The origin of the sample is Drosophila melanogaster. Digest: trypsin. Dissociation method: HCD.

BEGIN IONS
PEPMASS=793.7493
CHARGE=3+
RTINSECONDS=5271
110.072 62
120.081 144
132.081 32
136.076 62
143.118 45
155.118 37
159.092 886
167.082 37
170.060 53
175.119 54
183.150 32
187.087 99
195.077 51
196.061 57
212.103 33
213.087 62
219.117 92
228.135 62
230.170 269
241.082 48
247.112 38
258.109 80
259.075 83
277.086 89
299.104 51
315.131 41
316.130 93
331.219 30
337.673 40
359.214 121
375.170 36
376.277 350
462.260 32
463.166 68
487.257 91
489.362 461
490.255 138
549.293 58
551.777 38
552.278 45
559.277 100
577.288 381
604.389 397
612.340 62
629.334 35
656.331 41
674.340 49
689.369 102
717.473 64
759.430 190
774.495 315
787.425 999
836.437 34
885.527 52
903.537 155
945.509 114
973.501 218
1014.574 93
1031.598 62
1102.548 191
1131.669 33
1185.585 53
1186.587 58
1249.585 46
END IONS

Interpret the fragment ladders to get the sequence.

Precursor record: m/z 793.7493 | charge 3+ | neutral mass 2378.226 Da.

y ladder, read from the C-terminal end, beginning with water plus a proton (19.018):
y1 376.277: +357.259 = K(+229.16)
y2 489.362: +113.085 = L/I
y3 604.389: +115.027 = D
y4 717.473: +113.084 = L/I
y5 774.495: +57.022 = G
y6 903.537: +129.042 = E
y7 1031.598: +128.061 = Q
Beyond the last y ion, up to the whole peptide (MH+): 1347.64 = unidentified residues

The b ladder begins at 1.007 (a proton) and is read from the N-terminus:
b1 359.214: +358.207 = E with the terminal +229.16
b2 490.255: +131.041 = M
b3 577.288: +87.033 = S
b4 674.340: +97.052 = P
b5 787.425: +113.085 = L/I
b6 973.501: +186.076 = W
b7 1102.548: +129.047 = E
b8 1249.585: +147.037 = M(+15.99)

Given the precursor mass, the b ion at 1249.585 and the y ion at 1031.598 break bonds that are 99.06 apart: V

For the matched peptide, [TMT6plex]-EMSPLWEM[Oxidation]VQEGIDLK[TMT6plex], the calculated mass is 2378.227 Da. Telling L from I takes more than these masses.

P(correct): 0.99
Marked peaks:
159.092 immonium W
219.117 M[Oxidation]V-CO internal
228.135 VQ internal
230.170 intact tag
247.112 M[Oxidation]V internal
258.109 QE internal
259.075 EM[Oxidation]-H2O internal
277.086 EM[Oxidation] internal
315.131 QEG internal
316.130 WE internal
331.219 a1
359.214 b1
375.170 M[Oxidation]VQ internal
376.277 y1
462.260 a2
463.166 WEM[Oxidation] internal
489.362 y2
490.255 b2
549.293 a3
559.277 b3-H2O
577.288 b3
604.389 y3
656.331 b4-H2O
674.340 b4
717.473 y4
759.430 a5
774.495 y5
787.425 b5
885.527 y6-H2O
903.537 y6
945.509 y14²⁺
973.501 b6
1014.574 y7-NH3
1031.598 y7
1102.548 b7
1185.585 b8-CH4SO
1186.587 b8-CH4SO isotope
1249.585 b8